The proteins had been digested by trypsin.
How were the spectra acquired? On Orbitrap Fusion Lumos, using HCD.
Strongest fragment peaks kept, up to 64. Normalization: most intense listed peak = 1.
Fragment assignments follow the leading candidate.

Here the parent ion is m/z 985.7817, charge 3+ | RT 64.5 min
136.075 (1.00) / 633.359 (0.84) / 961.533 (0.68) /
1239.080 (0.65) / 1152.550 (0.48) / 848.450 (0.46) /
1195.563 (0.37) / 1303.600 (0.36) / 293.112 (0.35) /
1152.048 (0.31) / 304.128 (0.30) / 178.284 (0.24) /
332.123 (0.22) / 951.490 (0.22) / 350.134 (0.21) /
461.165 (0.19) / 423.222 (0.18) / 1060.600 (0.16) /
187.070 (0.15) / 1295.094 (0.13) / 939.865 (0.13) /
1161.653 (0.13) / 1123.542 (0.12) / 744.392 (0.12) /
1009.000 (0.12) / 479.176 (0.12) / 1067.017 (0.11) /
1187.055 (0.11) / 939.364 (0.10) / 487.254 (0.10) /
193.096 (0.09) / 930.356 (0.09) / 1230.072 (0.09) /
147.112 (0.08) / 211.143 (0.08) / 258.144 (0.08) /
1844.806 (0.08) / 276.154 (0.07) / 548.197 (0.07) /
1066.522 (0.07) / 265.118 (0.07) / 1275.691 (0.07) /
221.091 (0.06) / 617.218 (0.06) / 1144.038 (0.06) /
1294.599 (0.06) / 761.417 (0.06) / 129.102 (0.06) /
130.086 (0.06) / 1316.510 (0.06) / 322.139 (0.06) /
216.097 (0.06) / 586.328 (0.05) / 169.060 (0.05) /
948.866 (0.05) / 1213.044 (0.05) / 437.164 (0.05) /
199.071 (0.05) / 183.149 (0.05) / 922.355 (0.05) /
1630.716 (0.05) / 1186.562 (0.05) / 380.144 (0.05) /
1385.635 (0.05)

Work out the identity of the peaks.
147.112 [y1 +K]; 276.154 [y2 +E]; 423.222 [y3 +F]; 633.359 [y5 +PL]; 761.417 [y6 +Q]; 848.450 [y7 +S]; 961.533 [y8 +L]; 1060.600 [y9 +V]; 1161.653 [y10 +T]; 1275.691 [y11 +N]; 951.490 [y16^2]; 1009.000 [y17^2 +D]; 1066.522 [y18^2 +D]; 1123.542 [y19^2 +N]; 1152.048 [y20^2 +G]; 1195.563 [y21^2 +S]; 1239.080 [y22^2 +S]; 1303.600 [y23^2 +E]; 187.070 [b2 +EG]; 350.134 [b3 +Y]; 479.176 [b4 +E]; 129.102 [y1-H2O]; 130.086 [y1-NH3]; 258.144 [y2-H2O]; 744.392 [y6-NH3]; 1186.562 [y21-H2O^2]; 1187.055 [y21-NH3^2]; 1230.072 [y22-H2O^2]; 1294.599 [y23-H2O^2]; 1295.094 [y23-NH3^2]; 169.060 [b2-H2O]; 332.123 [b3-H2O]; 461.165 [b4-H2O]; 548.197 [b5-H2O]; 939.364 [b17-H2O^2]; 322.139 [a3]; 183.149 [PL-CO internal]; 193.096 [GY-CO internal]; 211.143 [PL internal]; 216.097 [NT internal]; 221.091 [GY internal]; 265.118 [YE-CO internal]; 293.112 [YE internal]; 380.144 [YES internal]; 437.164 [GYES internal]; 487.254 [PLFE internal]; 136.075 [imm Y]; 939.865 [b17-H2O^2 13C]; 1067.017 [y18^2 13C]; 1152.550 [y20^2 13C]

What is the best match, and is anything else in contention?
EGYESSGNDDYRGSYNTVLSQPLFEK
Estimated probability: 99%

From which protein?
Protein FAM171A1 (FAM171A1, Q5VUB5), residues 475 to 500.

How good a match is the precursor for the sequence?
Computed m/z 985.7808, giving +0.9 ppm error.